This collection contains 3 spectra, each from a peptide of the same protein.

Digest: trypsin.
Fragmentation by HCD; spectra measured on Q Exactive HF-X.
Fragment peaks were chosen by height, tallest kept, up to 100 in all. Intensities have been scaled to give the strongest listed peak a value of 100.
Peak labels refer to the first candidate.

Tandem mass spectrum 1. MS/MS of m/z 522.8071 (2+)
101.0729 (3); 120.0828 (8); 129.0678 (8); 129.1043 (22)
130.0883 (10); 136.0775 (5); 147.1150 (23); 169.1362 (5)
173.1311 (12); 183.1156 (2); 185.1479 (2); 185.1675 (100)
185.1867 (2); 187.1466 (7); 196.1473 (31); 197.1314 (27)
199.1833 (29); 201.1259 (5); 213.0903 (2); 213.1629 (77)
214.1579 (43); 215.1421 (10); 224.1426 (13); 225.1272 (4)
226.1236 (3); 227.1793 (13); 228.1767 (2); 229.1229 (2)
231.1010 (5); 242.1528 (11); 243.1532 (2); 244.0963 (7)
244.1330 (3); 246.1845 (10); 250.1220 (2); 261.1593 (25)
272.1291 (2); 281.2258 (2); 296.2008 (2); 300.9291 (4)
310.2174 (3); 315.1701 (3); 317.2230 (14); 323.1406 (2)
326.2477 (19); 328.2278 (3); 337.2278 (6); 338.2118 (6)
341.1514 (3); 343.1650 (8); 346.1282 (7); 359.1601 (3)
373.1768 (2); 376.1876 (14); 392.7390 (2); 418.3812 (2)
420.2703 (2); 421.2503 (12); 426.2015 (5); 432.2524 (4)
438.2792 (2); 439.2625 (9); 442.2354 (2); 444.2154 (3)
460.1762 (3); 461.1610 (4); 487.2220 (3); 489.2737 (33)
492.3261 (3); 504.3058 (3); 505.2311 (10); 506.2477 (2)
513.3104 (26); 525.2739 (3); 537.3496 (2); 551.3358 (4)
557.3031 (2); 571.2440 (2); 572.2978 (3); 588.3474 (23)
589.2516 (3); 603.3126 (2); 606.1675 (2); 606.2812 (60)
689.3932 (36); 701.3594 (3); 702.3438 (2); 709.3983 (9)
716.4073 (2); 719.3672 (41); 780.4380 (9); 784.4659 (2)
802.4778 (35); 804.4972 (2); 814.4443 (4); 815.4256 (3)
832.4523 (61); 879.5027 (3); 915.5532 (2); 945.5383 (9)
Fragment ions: 129.1043 -> y1-H2O, 130.0883 -> y1-NH3, 147.1150 -> y1, 185.1675 -> a2, 187.1466 -> int. IT-CO, 197.1314 -> int. IT-H2O, 199.1833 -> int. LL-CO, 213.0903 -> int. TE-H2O, 213.1629 -> b2, 215.1421 -> int. IT, 227.1793 -> int. LL, 231.1010 -> int. TE, 244.1330 -> y2-NH3, 261.1593 -> y2, 310.2174 -> int. LIT-H2O, 326.2477 -> b3, 328.2278 -> int. LIT, 346.1282 -> int. TED, 359.1601 -> y3-NH3, 376.1876 -> y3, 460.1762 -> int. TEDN, 487.2220 -> y4-H2O, 505.2311 -> y4, 589.2516 -> y5-NH3, 606.2812 -> y5, 701.3594 -> y6-H2O, 702.3438 -> y6-NH3, 719.3672 -> y6, 814.4443 -> y7-H2O, 815.4256 -> y7-NH3, 832.4523 -> y7, 945.5383 -> y8
Best candidate: VLLITEDNK
Certainty: near certain
Other contenders: none in contention
Another precursor seems to contribute: QILTVGDAVK (2+, m/z 522.32): 242.1528 -> b2, 246.1845 -> y2, 317.2230 -> y3, 432.2524 -> y4, 489.2737 -> y5, 588.3474 -> y6, 689.3932 -> y7, 802.4778 -> y8

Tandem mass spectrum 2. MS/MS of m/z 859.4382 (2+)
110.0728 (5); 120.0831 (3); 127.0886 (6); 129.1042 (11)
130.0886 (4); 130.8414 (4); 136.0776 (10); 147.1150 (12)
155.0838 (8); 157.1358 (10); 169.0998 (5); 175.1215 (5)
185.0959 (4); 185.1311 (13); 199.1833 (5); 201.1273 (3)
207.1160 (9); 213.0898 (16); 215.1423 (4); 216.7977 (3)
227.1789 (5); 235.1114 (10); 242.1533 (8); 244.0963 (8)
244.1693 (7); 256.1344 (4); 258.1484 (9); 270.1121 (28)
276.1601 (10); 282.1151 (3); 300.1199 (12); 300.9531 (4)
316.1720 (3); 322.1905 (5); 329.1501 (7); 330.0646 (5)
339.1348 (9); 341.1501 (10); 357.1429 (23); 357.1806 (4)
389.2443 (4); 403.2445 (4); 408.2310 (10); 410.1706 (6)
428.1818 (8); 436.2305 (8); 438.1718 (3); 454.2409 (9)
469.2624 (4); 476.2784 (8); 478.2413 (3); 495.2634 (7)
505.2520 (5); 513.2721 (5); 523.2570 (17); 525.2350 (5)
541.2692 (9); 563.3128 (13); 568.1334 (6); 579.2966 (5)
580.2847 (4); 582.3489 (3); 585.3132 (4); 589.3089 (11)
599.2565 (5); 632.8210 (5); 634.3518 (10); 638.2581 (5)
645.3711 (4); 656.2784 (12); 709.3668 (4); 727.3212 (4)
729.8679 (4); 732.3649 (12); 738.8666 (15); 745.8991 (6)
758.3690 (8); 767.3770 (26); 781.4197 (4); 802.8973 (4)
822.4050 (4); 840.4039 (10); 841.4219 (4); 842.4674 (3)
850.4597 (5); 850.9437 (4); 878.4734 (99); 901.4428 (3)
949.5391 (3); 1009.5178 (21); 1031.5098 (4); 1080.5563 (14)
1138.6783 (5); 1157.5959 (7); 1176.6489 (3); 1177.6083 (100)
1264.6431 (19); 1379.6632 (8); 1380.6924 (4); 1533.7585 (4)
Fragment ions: 120.0831 -> Imm-F, 127.0886 -> int. GP-CO, 129.1042 -> y1-H2O, 130.0886 -> y1-NH3, 147.1150 -> y1, 155.0838 -> int. GP, 157.1358 -> a2, 169.0998 -> int. PA, 185.0959 -> int. SP, 185.1311 -> b2, 201.1273 -> int. SI, 213.0898 -> int. PD, 242.1533 -> b3, 256.1344 -> int. SPA, 258.1484 -> y2-H2O, 270.1121 -> int. GPD, 276.1601 -> y2, 316.1720 -> int. PFA, 341.1501 -> int. AGPD, 357.1429 -> int. GPDS, 389.2443 -> y3, 454.2409 -> b5, 476.2784 -> y4, 513.2721 -> a6, 523.2570 -> b6-H2O, 541.2692 -> b6, 563.3128 -> y5, 589.3089 -> y11++, 599.2565 -> int. PDSPAM, 632.8210 -> y12++, 634.3518 -> y6, 709.3668 -> b8, 729.8679 -> y14-H2O++, 738.8666 -> y14++, 758.3690 -> y15-H2O++, 767.3770 -> y15++, 781.4197 -> y7, 802.8973 -> y16++, 840.4039 -> b9, 878.4734 -> y8, 1009.5178 -> y9, 1080.5563 -> y10, 1177.6083 -> y11, 1264.6431 -> y12, 1379.6632 -> y13, 1533.7585 -> y15
Best candidate: LAGPDSPAMPFASSIEK
Certainty: near certain
Other contenders: none in contention

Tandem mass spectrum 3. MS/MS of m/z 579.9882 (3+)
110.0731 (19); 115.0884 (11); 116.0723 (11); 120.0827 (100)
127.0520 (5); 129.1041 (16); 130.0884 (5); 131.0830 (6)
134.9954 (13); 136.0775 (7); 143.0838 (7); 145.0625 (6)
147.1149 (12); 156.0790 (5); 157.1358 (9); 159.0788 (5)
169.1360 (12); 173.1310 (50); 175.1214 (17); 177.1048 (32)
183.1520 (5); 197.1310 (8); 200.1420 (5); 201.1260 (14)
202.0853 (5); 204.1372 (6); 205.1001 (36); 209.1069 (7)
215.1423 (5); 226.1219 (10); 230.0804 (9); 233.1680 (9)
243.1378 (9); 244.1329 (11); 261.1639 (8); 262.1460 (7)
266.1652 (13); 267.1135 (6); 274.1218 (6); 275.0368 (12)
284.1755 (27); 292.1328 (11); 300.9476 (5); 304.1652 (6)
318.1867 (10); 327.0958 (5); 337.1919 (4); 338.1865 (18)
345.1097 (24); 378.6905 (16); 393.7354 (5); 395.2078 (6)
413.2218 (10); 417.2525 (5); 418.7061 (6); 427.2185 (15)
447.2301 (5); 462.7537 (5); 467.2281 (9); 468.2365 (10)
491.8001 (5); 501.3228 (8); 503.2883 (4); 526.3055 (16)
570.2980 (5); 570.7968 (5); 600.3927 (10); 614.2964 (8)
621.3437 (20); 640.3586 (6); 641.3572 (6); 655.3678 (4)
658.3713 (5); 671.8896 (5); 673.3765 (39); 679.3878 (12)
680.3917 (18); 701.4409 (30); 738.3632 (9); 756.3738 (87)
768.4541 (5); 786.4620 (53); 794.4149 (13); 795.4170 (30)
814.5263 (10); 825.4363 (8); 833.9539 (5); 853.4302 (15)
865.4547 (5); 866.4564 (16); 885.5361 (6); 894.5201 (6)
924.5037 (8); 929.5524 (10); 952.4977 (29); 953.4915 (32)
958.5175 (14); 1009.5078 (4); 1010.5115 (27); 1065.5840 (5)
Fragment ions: 110.0731 -> Imm-H, 115.0884 -> a2, 120.0827 -> Imm-F, 129.1041 -> y1-H2O, 130.0884 -> y1-NH3, 143.0838 -> b2, 147.1149 -> y1, 266.1652 -> y2-H2O, 284.1755 -> y2, 337.1919 -> y5++, 345.1097 -> int. DND, 378.6905 -> b7++, 393.7354 -> y6++, 395.2078 -> y3-H2O, 413.2218 -> y3, 418.7061 -> b8-NH3++, 427.2185 -> b8++, 468.2365 -> b9-NH3++, 491.8001 -> y8++, 526.3055 -> y4, 655.3678 -> y5-H2O, 673.3765 -> y5, 738.3632 -> b7-H2O, 756.3738 -> b7, 768.4541 -> y6-H2O, 786.4620 -> y6, 825.4363 -> a8, 833.9539 -> y14++, 853.4302 -> b8, 885.5361 -> y7, 924.5037 -> a9, 952.4977 -> b9, 1065.5840 -> b10
Best candidate: AAIRDNDPVLFLEHK
Certainty: near certain
Other contenders: none in contention
Another precursor seems to contribute: FGSADVLEYR (2+, m/z 578.79): 175.1214 -> y1, 205.1001 -> b2, 292.1328 -> b3, 338.1865 -> y2, 467.2281 -> y3, 679.3878 -> y5, 794.4149 -> y6, 865.4547 -> y7, 1009.5078 -> y9

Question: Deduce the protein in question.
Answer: Alpha-ketoacid dehydrogenase subunit beta (CNY62_01965, A0A1D2K762, Brochothrix thermosphacta).

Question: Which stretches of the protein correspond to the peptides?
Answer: AAIRDNDPVLFLEHK (160-174), VLLITEDNK (257-265), LAGPDSPAMPFASSIEK (292-308).

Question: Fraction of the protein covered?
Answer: Residues covered: 41; residues in the protein: 327; coverage: 13%.